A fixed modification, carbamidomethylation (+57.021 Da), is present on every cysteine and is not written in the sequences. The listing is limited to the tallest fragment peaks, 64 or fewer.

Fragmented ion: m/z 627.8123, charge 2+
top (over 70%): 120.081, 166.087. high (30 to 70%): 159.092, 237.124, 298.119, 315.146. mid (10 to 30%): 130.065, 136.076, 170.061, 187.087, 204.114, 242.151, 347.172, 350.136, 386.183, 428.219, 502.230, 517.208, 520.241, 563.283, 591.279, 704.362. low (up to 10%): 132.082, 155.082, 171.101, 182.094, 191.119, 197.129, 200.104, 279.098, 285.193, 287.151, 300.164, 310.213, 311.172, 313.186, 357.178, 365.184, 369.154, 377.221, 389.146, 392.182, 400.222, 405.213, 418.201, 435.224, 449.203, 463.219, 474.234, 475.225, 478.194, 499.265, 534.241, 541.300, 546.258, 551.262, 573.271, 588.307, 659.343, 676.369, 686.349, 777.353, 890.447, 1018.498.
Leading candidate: AGLYDAIWQAF
Certainty: firm
Modified residues: none | Monoisotopic mass: 1253.6081 Da | Protein: GMP synthase [glutamine-hydrolyzing] (guaA, Q577H0) | Protein positions: 433-443 | Order not shown by the fragments: A1-L3
Fragment ions:
| m/z | ion |
|---|---|
| 120.081 | immonium F |
| 136.076 | immonium Y |
| 159.092 | immonium W |
| 166.087 | y1 |
| 200.104 | internal-QA |
| 237.124 | y2 |
| 242.151 | b3 |
| 279.098 | internal-YD |
| 287.151 | internal-WQ-CO |
| 315.146 | internal-WQ |
| 347.172 | y3-H2O |
| 350.136 | internal-YDA |
| 365.184 | y3 |
| 377.221 | a4 |
| 386.183 | internal-WQA |
| 392.182 | internal-LYD |
| 405.213 | b4 |
| 449.203 | internal-GLYD |
| 463.219 | internal-LYDA |
| 499.265 | internal-AIWQ |
| 502.230 | b5-H2O |
| 520.241 | b5 |
| 534.241 | y4-NH3 |
| 551.262 | y4 |
| 563.283 | a6 |
| 573.271 | b6-H2O |
| 591.279 | b6 |
| 676.369 | a7 |
| 686.349 | b7-H2O |
| 704.362 | b7 |
| 890.447 | b8 |
| 1018.498 | b9 |

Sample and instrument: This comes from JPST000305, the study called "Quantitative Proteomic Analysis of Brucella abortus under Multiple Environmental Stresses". organism=Brucella abortus. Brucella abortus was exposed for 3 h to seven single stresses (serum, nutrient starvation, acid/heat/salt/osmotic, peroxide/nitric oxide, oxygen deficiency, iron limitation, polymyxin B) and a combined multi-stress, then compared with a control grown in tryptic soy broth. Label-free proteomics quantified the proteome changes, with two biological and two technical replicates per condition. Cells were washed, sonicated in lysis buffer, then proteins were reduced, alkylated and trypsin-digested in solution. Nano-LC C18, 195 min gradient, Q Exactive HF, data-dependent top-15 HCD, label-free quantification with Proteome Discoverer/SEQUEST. Sample details: strain: 104-M; material: cells. Protease for the digest: trypsin.